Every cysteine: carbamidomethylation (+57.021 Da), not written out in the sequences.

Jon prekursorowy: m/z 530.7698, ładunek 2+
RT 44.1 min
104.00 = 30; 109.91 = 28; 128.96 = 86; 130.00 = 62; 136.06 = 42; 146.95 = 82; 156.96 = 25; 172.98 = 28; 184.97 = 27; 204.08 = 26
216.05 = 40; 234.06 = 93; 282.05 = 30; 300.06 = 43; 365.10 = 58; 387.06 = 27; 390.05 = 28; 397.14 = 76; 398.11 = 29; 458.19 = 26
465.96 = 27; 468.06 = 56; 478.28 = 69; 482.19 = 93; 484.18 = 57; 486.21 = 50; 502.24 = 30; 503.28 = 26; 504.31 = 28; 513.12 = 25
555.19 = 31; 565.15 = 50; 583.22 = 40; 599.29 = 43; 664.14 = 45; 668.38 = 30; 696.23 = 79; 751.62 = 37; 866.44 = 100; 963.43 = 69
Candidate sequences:
1. PPSDSVLMSK 99%
Molecular formula: C45H77N11O16S
Intensity explained: 57%
Backbone bonds with an ion: 9 of 9
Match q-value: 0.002
Termini: one end was not made by the enzyme
Fragment assignments: 866.44 y8, 482.19 y9^2, 234.06 y2, 128.96 y1-H2O, 146.95 y1, 696.23 b7, 397.14 b4, 963.43 y9, 478.28 y4, 365.10 y3, 484.18 b5, 664.14 y6, 583.22 b6, 282.05 b3, 104.00 immonium M, 398.11 b4+i, 390.05 y7^2

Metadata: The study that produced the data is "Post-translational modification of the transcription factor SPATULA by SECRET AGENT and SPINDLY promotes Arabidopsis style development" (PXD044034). Organism(s): Arabidopsis thaliana. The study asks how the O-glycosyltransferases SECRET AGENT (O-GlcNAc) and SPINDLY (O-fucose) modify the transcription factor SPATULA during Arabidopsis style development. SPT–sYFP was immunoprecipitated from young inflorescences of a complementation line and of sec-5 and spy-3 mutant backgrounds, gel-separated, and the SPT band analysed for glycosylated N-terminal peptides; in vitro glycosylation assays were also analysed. Conditions of this sample: material: inflorescence. Digestion: trypsin. The fragmentation method was HCD, and the measurements were made on Orbitrap Fusion. Fragment tolerance: 0.5 m/z.